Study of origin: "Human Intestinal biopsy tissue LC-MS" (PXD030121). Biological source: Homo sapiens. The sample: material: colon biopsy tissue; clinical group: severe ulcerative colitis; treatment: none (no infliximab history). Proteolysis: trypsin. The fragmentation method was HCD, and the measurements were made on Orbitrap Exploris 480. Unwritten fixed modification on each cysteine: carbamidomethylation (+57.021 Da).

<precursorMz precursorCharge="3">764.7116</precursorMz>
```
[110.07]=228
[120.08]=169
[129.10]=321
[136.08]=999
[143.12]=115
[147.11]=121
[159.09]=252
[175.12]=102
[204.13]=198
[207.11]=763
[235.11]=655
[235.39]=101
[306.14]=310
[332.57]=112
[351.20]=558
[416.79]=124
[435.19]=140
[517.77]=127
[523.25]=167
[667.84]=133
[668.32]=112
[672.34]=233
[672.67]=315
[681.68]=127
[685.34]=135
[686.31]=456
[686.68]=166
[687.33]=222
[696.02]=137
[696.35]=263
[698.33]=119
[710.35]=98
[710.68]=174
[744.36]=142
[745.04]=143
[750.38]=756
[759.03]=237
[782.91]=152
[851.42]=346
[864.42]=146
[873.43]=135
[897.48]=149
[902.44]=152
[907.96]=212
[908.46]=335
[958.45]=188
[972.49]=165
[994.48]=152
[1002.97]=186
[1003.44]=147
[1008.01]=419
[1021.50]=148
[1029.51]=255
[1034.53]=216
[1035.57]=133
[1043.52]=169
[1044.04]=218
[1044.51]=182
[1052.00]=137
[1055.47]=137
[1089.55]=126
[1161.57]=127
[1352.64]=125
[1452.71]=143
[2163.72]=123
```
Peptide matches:
- YAAELHLVHWNTK[+43.0058]YGDFGK (prob. 90%)
Modified residues: carbamylation on K13 | Precursor mass error: +0.3 ppm | Backbone bonds with an ion: 12 of 18 | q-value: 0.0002 | From protein: Carbonic anhydrase 2 (CA2, P00918) | Organism: Homo sapiens | Order not shown by the fragments: Y1-A2, L5-H6, L7-V8, W10-N11, T12-K13, G15-D16
Ion assignments: 110.07 -> immonium H, 120.08 -> immonium F, 129.10 -> y1-H2O, 136.08 -> immonium Y, 147.11 -> y1, 159.09 -> immonium W, 204.13 -> y2, 207.11 -> a2, 235.11 -> b2, 306.14 -> b3, 351.20 -> y3, 435.19 -> b4, 517.77 -> b9++, 523.25 -> y5, 667.84 -> b11++, 685.34 -> b6, 686.31 -> y6, 686.68 -> y17+++, 698.33 -> y11++, 759.03 -> parent-NH3+++, 864.42 -> y14-NH3++, 897.48 -> b8, 958.45 -> y8, 1029.51 -> y17++, 1034.53 -> b9, 1055.47 -> y9-NH3